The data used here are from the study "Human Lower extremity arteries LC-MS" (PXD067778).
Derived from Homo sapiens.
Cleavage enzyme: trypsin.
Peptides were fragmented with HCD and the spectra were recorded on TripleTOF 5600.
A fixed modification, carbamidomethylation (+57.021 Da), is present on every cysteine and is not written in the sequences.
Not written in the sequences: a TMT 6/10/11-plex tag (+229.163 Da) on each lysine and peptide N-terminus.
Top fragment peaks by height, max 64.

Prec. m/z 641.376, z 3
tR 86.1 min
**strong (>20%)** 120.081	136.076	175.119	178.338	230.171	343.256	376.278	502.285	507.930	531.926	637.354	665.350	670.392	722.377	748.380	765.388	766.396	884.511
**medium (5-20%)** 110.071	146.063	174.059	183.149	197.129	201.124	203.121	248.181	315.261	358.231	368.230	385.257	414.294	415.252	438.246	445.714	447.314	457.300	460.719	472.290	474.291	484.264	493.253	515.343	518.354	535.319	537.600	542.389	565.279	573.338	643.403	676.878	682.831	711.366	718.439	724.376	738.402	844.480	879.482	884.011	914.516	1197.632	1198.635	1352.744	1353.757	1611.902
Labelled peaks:
| m/z | ion |
|---|---|
| 230.171 | cleaved tag |
| 315.261 | a1 |
| 343.256 | b1 |
| 376.278 | y1 |
| 447.314 | y2 |
| 457.300 | b2 |
| 518.354 | y3 |
| 542.389 | a3 |
| 676.878 | y11²⁺ |
| 1352.744 | y11 |
| 1353.757 | y11 isotope |
Candidates:
  INIPADMVSVLAAK with a sodium ion in place of a proton (+21.982 Da) (unlocalised) (prob. 40%)